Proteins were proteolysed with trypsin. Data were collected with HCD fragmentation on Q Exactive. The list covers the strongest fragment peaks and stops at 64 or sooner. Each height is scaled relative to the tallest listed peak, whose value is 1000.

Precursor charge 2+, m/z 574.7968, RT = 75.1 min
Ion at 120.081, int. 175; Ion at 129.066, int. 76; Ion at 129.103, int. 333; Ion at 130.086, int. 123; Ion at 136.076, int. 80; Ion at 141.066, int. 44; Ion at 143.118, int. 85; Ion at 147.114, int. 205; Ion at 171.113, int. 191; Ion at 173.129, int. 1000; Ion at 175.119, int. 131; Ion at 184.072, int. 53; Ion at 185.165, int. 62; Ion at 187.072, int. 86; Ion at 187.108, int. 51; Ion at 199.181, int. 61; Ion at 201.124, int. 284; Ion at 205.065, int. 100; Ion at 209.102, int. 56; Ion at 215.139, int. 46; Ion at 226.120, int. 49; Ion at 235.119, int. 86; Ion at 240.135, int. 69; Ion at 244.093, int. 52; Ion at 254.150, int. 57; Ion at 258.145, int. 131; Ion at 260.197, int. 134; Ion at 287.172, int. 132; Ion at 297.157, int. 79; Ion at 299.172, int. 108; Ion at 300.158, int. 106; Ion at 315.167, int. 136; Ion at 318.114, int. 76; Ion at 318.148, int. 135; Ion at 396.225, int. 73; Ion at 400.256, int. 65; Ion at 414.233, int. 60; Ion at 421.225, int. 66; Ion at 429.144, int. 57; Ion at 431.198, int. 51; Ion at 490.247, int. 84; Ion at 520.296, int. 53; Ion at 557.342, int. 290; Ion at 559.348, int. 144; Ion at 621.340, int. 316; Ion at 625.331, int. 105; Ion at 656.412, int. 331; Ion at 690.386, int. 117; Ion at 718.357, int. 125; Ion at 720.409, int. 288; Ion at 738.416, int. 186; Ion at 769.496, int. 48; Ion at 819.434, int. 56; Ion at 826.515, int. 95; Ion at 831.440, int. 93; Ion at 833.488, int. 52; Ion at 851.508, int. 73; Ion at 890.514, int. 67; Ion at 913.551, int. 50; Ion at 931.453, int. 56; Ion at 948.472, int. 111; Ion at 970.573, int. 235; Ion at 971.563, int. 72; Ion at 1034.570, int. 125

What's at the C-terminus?
Lysine, i.e. K.

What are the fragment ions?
{"129.103": "y1-18", "130.086": "y1-17", "147.114": "y1", "173.129": "a2", "201.124": "b2", "260.197": "y2", "300.158": "internal GEI", "318.114": "internal EMG", "431.198": "internal MGEI", "559.348": "y5", "690.386": "y6", "819.434": "y7", "931.453": "y8-17", "948.472": "y8"}

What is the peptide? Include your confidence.
SLEEMGEIIK
How sure: 0.99
Likely interfering peptide: IGSGLVTVM[Oxidation]VR, 2+, precursor 574.33. Ions: b2 171.113, y1 175.119, b3 258.145, b4 315.167, y3 421.225, y4 520.296, y5 621.340, y6 720.409, y8 890.514, y10 1034.570